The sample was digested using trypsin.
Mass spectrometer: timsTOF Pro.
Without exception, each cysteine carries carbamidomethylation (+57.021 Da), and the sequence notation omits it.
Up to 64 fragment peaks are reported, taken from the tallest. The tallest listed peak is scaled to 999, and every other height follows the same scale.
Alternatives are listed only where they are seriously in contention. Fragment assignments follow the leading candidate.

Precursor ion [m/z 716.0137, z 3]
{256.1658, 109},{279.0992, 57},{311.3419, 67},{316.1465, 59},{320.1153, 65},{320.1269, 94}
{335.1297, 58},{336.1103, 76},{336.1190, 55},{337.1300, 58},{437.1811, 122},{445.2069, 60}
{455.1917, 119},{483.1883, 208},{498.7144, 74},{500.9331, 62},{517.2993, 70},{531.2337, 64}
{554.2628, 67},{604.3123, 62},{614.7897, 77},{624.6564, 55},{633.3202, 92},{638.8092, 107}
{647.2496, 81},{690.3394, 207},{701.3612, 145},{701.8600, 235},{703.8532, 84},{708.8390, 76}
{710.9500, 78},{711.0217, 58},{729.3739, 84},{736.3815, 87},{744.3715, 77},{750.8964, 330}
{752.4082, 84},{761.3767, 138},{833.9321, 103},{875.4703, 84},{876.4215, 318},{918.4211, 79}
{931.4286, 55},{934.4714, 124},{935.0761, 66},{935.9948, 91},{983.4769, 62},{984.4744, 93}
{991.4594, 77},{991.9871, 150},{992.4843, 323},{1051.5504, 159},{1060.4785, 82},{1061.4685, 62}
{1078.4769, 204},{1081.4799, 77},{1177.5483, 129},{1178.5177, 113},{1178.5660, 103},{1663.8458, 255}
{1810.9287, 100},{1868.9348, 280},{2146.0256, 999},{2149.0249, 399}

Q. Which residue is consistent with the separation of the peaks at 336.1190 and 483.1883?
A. Delta = 147.0693; match: phenylalanine (F) (residue mass 147.0684).

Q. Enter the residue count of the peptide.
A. A total of 19 residues.

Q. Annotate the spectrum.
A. y(4) (517.2993); y(9) (1051.5504); y(13)^2 (701.3612); y(14)^2 (750.8964); y(15) (1663.8458); y(16) (1810.9287); y(16)^3 (604.3123); y(17)^2 (934.4714); y(18)^2 (991.9871); b(2) (279.0992); b(3) (336.1190); b(4) (483.1883); b(9)^2 (498.7144); y(18)-NH3^2 (983.4769); b(18)-H2O^2 (991.4594); a(4) (455.1917); parent (2146.0256); internal-N(+0.98)GF (320.1269); y(13)^2+i (701.8600); y(18)^2+i (992.4843)

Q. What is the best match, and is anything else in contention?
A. YN(+0.98)GFYVGGHVGADKYELQK, 99%